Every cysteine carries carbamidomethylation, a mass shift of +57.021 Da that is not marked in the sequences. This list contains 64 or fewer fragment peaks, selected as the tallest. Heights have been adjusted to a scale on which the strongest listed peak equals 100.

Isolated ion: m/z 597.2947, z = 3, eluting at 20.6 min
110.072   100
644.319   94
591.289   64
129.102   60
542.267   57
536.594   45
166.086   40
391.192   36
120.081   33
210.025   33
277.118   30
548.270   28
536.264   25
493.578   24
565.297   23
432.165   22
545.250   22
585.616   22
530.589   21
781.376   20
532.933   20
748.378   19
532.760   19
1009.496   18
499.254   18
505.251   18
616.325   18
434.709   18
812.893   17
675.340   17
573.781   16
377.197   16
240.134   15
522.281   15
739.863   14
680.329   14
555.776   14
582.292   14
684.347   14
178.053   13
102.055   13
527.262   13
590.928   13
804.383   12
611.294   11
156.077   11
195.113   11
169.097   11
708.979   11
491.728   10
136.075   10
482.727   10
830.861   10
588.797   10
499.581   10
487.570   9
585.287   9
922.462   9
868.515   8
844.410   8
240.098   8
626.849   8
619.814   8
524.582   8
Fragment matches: 166.086 is y1 +F, 680.329 is y5, 922.462 is y7 +NK, 1009.496 is y8 +S, 505.251 is y8 2+, 573.781 is y9 2+ +H, 432.165 is b3 +CRD, 545.250 is b4 +L, 644.319 is b5 +V, 781.376 is b6 +H, 391.192 is b6 2+, 434.709 is b7 2+ +S, 491.728 is b8 2+ +N, 555.776 is b9 2+ +K, 684.347 is b11 2+ +KE, 748.378 is b12 2+ +Q, 812.893 is b13 2+ +E, 277.118 is y2-H2O, 482.727 is b8-H2O 2+, 675.340 is b11-H2O 2+, 739.863 is b12-NH3 2+, 804.383 is b13-NH3 2+, 616.325 is a5, 591.289 is precursor-H2O 3+, 102.055 is imm(E), 110.072 is imm(H), 120.081 is imm(F)
ID: CRDLVHSNKKEQEF
Reliability: 99%
Modified residues: only the fixed ones; Elemental formula: C75H120N24O25S; Calculated monoisotopic mass: 1788.8577 Da; Share of listed intensity explained: 52%; Bonds covered: 10 of 13; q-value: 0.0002; Source protein: Thyroid hormone receptor-associated protein 3 (THRAP3, Q9Y2W1); Residues: 594-607; Neutral mass: 1788.862 Da; Stretches of unproven order: C1-D3, K10-E11

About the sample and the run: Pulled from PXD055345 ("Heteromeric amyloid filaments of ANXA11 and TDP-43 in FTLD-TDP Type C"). Sample: Homo sapiens. Sample details: material: prefrontal cortex, sarkosyl-insoluble filament extract; clinical group: FTLD-TDP type C; extract: sarkosyl-insoluble, chymotrypsin digest; fraction: 1. The digesting enzyme was chymotrypsin. Fragmentation was carried out by HCD, with Q Exactive Plus as the instrument.